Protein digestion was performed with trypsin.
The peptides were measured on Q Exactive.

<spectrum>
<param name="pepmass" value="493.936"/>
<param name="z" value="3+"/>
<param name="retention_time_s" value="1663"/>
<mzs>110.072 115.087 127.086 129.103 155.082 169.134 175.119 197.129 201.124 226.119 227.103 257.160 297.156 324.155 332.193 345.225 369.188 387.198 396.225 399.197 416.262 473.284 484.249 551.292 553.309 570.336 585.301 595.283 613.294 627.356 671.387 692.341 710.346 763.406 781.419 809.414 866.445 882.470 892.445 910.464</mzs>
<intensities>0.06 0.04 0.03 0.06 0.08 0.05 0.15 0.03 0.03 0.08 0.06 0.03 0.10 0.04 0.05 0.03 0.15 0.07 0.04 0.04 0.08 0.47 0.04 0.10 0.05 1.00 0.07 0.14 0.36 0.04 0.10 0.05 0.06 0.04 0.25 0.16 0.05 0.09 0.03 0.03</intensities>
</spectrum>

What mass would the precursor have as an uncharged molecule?
Result 1478.786 Da; calc: (m/z − 1.00728) × 3.

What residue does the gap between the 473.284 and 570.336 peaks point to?
The difference is 97.052, which corresponds to proline (P), residue mass 97.053.

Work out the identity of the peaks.
m/z 175.12: y1 +R
m/z 345.23: y3 +AV
m/z 416.26: y4 +A
m/z 473.28: y5 +G
m/z 570.34: y6 +P
m/z 671.39: y7 +T
m/z 387.20: b3 +ETR
m/z 484.25: b4 +P
m/z 613.29: b5 +E
m/z 710.35: b6 +P
m/z 809.41: b7 +V
m/z 910.46: b8 +T
m/z 257.16: y2-NH3
m/z 553.31: y6-NH3
m/z 369.19: b3-H2O
m/z 595.28: b5-H2O
m/z 692.34: b6-H2O
m/z 892.45: b8-H2O
m/z 585.30: a5
m/z 781.42: a7
m/z 882.47: a8
m/z 127.09: PG-CO internal
m/z 155.08: PG internal
m/z 169.13: PV-CO internal
m/z 197.13: PV internal
m/z 201.12: VT internal
m/z 226.12: PGA internal
m/z 227.10: PE internal
m/z 297.16: PGAA internal
m/z 324.16: PEP internal
m/z 396.23: PGAAV internal

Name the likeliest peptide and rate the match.
ETRPEPVTPGAAVR - 99%